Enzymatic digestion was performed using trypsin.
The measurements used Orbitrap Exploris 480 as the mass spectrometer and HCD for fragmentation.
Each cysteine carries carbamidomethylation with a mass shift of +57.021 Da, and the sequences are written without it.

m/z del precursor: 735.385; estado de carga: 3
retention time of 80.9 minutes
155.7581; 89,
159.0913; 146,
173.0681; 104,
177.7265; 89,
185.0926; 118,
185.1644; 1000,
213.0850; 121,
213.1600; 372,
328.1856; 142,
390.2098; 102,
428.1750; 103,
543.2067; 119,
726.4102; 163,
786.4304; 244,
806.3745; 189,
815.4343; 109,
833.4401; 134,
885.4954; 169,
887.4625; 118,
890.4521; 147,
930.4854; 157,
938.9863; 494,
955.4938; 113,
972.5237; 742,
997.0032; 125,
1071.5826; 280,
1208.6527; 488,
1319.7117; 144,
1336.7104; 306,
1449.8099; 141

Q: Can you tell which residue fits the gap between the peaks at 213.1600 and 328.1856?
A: Peak-to-peak difference 115.0256; matches aspartate (D), residue mass 115.0269.

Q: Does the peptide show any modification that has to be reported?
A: No, nothing to report.

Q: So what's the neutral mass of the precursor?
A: Taking the proton mass 1.00728 off the m/z and then multiplying by 3 gives 2203.133 Da.

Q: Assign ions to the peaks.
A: y7 (786.4304), y8 +V (885.4954), y9 +S (972.5237), y10 +V (1071.5826), y11 +H (1208.6527), y12 +Q (1336.7104), y13 +I (1449.8099), y16++ +DNT (890.4521), y17++ +P (938.9863), b2 +IV (213.1600), b3 +D (328.1856), y9-NH3 (955.4938), y17-NH3++ (930.4854), a2 (185.1644), internal-PDNT (428.1750)

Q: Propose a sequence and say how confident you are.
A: IVDPDNTIQHVSVNNLNVGR
ID confidence: firm, 99%

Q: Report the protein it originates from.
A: Alkyl hydroperoxide reductase C (ahpC, Q1LLZ7), residues 134 to 153.

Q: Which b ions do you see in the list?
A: b2 and b3.

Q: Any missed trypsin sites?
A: None.

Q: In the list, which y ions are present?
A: y7, y8, y9, y10, y11, y12, y13, y16 and y17.